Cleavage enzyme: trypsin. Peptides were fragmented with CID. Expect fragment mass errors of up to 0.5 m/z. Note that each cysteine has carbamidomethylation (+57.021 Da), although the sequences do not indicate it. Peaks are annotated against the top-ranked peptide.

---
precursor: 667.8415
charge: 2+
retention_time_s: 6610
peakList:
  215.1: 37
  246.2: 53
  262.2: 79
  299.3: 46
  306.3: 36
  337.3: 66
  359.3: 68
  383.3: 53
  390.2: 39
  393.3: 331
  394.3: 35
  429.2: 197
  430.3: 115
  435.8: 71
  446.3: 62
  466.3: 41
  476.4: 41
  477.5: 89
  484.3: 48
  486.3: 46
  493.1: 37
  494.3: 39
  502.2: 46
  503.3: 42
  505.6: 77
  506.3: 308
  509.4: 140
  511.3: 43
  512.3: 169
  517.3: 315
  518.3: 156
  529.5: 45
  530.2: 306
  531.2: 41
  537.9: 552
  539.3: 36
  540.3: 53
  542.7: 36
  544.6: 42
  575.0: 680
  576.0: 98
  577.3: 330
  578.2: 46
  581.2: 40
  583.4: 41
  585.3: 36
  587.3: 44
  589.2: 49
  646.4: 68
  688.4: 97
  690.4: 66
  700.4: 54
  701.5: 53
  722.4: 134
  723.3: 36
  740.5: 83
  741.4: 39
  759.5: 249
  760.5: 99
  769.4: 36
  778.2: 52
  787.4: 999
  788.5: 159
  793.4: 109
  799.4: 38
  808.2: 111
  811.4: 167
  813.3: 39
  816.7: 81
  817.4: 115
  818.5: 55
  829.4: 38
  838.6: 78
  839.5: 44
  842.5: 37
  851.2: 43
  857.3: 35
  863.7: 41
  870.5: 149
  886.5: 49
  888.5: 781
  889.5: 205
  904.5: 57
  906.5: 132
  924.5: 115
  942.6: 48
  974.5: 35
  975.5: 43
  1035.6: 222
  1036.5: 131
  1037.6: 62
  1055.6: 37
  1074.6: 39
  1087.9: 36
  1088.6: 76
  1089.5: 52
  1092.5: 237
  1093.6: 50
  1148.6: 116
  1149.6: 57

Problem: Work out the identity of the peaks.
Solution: 787.4 (y7), 888.5 (y8), 393.3 (y3), 577.3 (y5), 506.3 (y4), 530.2 (b5-H2O), 1092.5 (y10), 1035.6 (y9), 889.5 (y8 iso1), 429.2 (b4-H2O), 811.4 (b8-H2O), 788.5 (y7 iso1), 870.5 (y8-H2O), 509.4 (y9-H2O(2+)), 1036.5 (y9 iso1), 924.5 (b9-H2O), 740.5 (b7-H2O), 262.2 (y2), 690.4 (y6), 1093.6 (y10 iso1), 942.6 (b9), 578.2 (y5 iso1), 531.2 (b5-H2O iso1), 1074.6 (y10-H2O), 741.4 (b7-H2O iso1), 829.4 (b8), 1055.6 (b10-H2O), 215.1 (a2), 769.4 (y7-H2O)

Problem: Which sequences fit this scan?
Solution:
#1 EIGM(+15.99)TPLALMDK (probable)